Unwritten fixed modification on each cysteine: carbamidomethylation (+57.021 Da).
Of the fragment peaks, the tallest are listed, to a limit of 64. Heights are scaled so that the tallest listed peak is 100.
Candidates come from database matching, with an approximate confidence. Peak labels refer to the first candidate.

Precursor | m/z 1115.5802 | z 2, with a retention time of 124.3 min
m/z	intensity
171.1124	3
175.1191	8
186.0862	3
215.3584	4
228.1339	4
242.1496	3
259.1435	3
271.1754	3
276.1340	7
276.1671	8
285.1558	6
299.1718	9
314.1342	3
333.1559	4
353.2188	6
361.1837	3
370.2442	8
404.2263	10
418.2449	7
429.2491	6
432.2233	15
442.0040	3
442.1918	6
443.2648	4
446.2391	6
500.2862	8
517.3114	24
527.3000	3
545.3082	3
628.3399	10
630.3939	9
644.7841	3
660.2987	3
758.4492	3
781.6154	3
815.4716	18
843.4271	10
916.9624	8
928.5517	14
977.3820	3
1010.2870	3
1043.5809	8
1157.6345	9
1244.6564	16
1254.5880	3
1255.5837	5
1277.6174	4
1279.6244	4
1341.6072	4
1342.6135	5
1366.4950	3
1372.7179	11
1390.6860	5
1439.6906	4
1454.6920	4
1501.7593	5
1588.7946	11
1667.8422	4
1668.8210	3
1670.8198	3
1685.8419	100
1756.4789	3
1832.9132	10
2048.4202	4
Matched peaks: [(175.1191, "y1"), (276.1671, "y2"), (404.2263, "y3"), (517.3114, "y4"), (630.3939, "y5"), (758.4492, "y6"), (815.4716, "y7"), (928.5517, "y8"), (1043.5809, "y9"), (1157.6345, "y10"), (1244.6564, "y11"), (1372.7179, "y12"), (1501.7593, "y13"), (1588.7946, "y14"), (1685.8419, "y15"), (843.4271, "y15(2+)"), (1832.9132, "y16"), (916.9624, "y16(2+)"), (545.3082, "b6"), (259.1435, "y2-17"), (500.2862, "y4-17"), (1667.8422, "y15-18"), (1668.8210, "y15-17"), (527.3000, "b6-18"), (1454.6920, "b15-18"), (171.1124, "int. GI"), (186.0862, "int. GQ"), (228.1339, "int. GIG"), (242.1496, "int. QL"), (276.1340, "int. GAF"), (299.1718, "int. IGQ"), (314.1342, "int. PSE"), (442.1918, "int. PSEQ")]
Leading candidate: VGIGAFPSEQSNDIGQLLQTR
Confidence: 0.99
Not ruled out: none found
Mods: none
Bond coverage: 16 of 20
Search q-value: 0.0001
Residues whose order the peaks leave open: V1-A5

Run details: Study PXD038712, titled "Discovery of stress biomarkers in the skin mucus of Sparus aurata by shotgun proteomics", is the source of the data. Material from Sparus aurata was analysed. The sample: material: skin mucus; treatment: hypoxia. The protease used was trypsin. Spectrometer: Q Exactive.